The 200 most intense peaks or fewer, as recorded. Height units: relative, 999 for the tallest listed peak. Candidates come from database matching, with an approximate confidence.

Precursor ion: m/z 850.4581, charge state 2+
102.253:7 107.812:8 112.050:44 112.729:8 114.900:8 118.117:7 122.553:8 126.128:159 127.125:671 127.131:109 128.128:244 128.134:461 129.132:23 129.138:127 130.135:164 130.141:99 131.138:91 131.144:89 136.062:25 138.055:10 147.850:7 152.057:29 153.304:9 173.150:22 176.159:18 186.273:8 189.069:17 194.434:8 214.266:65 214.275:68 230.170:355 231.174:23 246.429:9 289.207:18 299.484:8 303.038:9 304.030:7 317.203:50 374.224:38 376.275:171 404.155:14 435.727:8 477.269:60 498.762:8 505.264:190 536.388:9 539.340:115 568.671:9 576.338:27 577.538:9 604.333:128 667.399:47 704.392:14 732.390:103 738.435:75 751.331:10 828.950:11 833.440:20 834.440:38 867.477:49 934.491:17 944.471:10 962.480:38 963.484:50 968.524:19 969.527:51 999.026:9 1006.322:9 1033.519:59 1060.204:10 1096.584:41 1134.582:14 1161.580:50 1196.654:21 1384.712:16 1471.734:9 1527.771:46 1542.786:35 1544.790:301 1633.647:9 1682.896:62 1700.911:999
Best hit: (+229.16)-SGMVQTEAQYK(+229.16), 99%
Chemical formula: C68[13C]8H124N16[15N]2O23S
Intensity explained: 65%
Bonds covered: 10 of 10
Protein: Tyrosine-protein phosphatase non-receptor type 6 (PTPN6, P29350)
Protein positions: 496-506
Taxon: Homo sapiens
Assignments: 376.275 (y1), 539.340 (y2), 667.399 (y3), 738.435 (y4), 867.477 (y5), 968.524 (y6), 1096.584 (y7), 317.203 (b1), 374.224 (b2), 505.264 (b3), 604.333 (b4), 732.390 (b5), 833.440 (b6), 962.480 (b7), 1033.519 (b8), 1161.580 (b9), 944.471 (b7-H2O), 289.207 (a1), 477.269 (a3), 576.338 (a4), 704.392 (a5), 934.491 (a7), 230.170 (tag ion), 126.128 (tag reporter), 127.125 (tag reporter), 127.131 (tag reporter), 128.128 (tag reporter), 128.134 (tag reporter), 129.132 (tag reporter), 129.138 (tag reporter), 130.135 (tag reporter), 130.141 (tag reporter), 131.138 (tag reporter), 131.144 (tag reporter), 231.174 (tag ion 13C)

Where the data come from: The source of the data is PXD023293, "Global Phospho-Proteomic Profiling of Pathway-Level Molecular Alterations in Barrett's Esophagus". Sample: Homo sapiens. Sample conditions: material: esophageal biopsy; multiplexed: Barrett's esophagus, paired adjacent normal and non-Barrett's control biopsies. Proteolytic enzyme: trypsin. Tandem mass spectra were obtained on Q Exactive HF-X. Where isotope peaks gave a fragment's charge, it was converted to its singly charged m/z.